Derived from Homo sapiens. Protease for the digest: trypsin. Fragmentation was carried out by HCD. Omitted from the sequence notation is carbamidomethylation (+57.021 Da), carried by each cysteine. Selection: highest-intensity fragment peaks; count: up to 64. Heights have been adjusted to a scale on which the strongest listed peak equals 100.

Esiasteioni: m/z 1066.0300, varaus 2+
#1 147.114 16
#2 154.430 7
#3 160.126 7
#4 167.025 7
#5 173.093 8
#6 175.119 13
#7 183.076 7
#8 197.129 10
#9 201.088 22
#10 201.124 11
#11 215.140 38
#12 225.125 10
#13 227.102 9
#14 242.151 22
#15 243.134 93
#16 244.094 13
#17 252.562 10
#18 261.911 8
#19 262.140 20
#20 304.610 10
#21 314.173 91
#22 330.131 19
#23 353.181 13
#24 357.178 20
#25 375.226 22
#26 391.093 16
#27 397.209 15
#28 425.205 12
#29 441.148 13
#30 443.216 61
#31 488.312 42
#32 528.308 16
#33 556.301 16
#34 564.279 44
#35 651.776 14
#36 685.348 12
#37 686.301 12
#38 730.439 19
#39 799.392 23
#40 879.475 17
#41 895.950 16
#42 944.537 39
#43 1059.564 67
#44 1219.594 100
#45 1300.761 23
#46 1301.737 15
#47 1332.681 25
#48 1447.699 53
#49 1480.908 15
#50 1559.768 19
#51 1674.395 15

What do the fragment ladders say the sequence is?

For precursor m/z 1066.0300 and charge 2+: neutral mass 2130.045 Da.

We read the y series from the C-terminus, starting from water plus a proton (19.018):
y1 147.114: +128.096 = K
y2 262.140: +115.026 = D
y3 375.226: +113.086 = L/I
y4 488.312: +113.086 = L/I
y6 730.439: +242.127 = a gap consistent with E + L/I, or K + N
y8 944.537: +214.098 = a gap consistent with D + V
y9 1059.564: +115.027 = perhaps D
y10 1219.594: +160.030 = C(+57.02)
y11 1332.681: +113.087 = L/I
y12 1447.699: +115.018 = D
From the last y ion to the intact peptide (MH+): 683.35 = residues not identified by this step

b series (read from the N-terminus; start 1.007, a proton):
b2 243.134: +242.127 = a gap consistent with E + L/I, or K + N
b3 314.173: +71.039 = A
b4 443.216: +129.043 = E
b5 556.301: +113.085 = L/I
b7 799.392: +243.091 = a gap consistent with D + Q, or E + N, or G + W

b 556.301 plus y 1447.699 differs from the neutral mass plus two protons by 128.06 = Q

These steps get as far as {242.127}AELQDLC{115.027}{214.098}{242.127}LLDK, leaving the gaps open. L stands for leucine or isoleucine, which have the same mass.

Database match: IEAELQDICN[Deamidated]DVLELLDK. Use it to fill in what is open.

242.127 = IE (calculated 242.127)
115.027 = N[Deamidated] (calculated 115.027)
214.098 = DV (calculated 214.095)
242.127 = LE (calculated 242.127)
The peptide's calculated mass is 2130.040 Da.

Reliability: confident
Annotation: y1 at 147.11, internal-EA-28 at 173.09, internal-EA-18 at 183.08, internal-EA at 201.09, a2 at 215.14, b2-18 at 225.13, internal-LQ at 242.15, b2 at 243.13, internal-QD at 244.09, y2 at 262.14, b3 at 314.17, internal-EAE at 330.13, internal-LQD at 357.18, y3 at 375.23, internal-CN[Deamidated]D at 391.09, b4-18 at 425.21, b4 at 443.22, y4 at 488.31, a5 at 528.31, b5 at 556.30, y6 at 730.44, b7 at 799.39, y8 at 944.54, y9 at 1059.56, y10 at 1219.59, y11 at 1332.68, y12 at 1447.70